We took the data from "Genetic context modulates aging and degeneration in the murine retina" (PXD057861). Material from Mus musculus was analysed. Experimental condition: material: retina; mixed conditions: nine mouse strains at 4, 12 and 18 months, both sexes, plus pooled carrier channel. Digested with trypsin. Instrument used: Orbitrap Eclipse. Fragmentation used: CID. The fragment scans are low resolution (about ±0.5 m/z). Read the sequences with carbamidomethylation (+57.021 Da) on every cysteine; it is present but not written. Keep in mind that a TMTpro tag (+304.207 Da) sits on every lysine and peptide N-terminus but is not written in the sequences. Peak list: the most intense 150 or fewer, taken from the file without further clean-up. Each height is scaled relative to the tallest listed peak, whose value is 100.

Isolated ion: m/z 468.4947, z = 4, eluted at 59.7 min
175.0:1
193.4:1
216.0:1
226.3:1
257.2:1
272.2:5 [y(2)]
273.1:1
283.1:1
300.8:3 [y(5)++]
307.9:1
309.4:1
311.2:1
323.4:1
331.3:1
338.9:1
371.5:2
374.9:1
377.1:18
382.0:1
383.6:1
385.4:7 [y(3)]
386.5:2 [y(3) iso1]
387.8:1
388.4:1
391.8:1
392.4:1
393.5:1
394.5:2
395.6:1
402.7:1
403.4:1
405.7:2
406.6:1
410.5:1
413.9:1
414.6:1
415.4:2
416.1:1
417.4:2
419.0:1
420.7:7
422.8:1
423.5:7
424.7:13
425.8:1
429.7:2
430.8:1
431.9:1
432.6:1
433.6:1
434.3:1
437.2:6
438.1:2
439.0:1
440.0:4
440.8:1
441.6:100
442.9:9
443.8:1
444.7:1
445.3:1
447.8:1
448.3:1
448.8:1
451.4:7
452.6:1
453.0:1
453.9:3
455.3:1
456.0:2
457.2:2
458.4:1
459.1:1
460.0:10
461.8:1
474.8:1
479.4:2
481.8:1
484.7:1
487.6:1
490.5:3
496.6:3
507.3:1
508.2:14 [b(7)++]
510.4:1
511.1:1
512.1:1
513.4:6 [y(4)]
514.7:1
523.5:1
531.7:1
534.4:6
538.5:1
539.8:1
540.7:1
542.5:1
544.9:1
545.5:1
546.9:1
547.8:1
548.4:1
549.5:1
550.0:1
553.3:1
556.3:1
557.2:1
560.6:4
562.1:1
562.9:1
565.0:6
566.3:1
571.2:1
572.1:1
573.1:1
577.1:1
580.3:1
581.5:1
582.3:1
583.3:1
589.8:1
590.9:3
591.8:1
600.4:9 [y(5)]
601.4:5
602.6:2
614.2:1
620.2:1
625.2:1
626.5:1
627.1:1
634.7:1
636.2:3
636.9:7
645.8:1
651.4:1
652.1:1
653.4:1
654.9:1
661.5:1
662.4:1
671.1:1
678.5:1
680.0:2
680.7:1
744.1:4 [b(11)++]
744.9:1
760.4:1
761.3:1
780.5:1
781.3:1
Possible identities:
#1 DHGPVFGPCSQLPR: confident, 99%
Chemical formula: C76[13C]7H128N22[15N]2O23S | Calculated mass: 1869.9480 Da | Intensity explained: 13% | Cleavages seen: 5 of 13 | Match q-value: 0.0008 | Protein match: Retinaldehyde-binding protein 1 (Rlbp1, Q9Z275) | Protein's organism: Mus musculus | Measured neutral mass: 1869.950 Da | Residues the ladder does not order: D1-G7, P8-C9, P13-R14